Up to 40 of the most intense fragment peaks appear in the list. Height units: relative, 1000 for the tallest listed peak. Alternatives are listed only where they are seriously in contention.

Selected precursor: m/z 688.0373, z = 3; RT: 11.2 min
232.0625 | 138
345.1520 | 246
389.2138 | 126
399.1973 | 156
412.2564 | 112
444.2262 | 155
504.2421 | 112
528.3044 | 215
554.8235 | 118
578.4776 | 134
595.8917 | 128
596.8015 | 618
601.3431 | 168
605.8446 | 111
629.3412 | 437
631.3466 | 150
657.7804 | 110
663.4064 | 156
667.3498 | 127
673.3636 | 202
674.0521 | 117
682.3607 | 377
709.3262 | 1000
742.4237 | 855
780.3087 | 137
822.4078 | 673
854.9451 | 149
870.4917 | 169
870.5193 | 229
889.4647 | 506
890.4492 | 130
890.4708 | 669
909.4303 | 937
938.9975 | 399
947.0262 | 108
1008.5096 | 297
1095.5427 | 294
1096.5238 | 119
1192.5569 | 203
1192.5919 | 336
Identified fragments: 709.33: y6, 822.41: y7 +I, 909.43: y8 +S, 1008.51: y9 +V, 1095.54: y10 +S, 1192.59: y11 +P, 596.80: y11^2, 889.46: y16^2, 939.00: y17^2 +V, 629.34: b5, 742.42: b6 +I, 870.52: b7 +K, 601.34: a5, 682.36: precursor-NH3^3, 412.26: internal-KPSV, 444.23: internal-VAC[Carbamidomethyl]L
Suggested sequence: [Carbamidomethyl]-KVAC[Carbamidomethyl]LIKPSVSISFNGER
Posterior probability: 65%
Other candidates: K[Carbamidomethyl]VAC[Carbamidomethyl]LIKPSVSISFNGER 20%
Measured neutral mass: 2061.090 Da

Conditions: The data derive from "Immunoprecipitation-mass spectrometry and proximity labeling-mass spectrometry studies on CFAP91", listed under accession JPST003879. The biological source of the sample is Mus musculus. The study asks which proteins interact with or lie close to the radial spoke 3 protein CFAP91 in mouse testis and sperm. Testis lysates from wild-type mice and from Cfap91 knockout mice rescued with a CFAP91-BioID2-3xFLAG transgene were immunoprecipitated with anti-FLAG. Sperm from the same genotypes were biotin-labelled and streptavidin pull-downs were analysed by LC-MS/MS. Experimental condition: method: nanoLC-MS/MS, timsTOF Pro. The protease here was trypsin.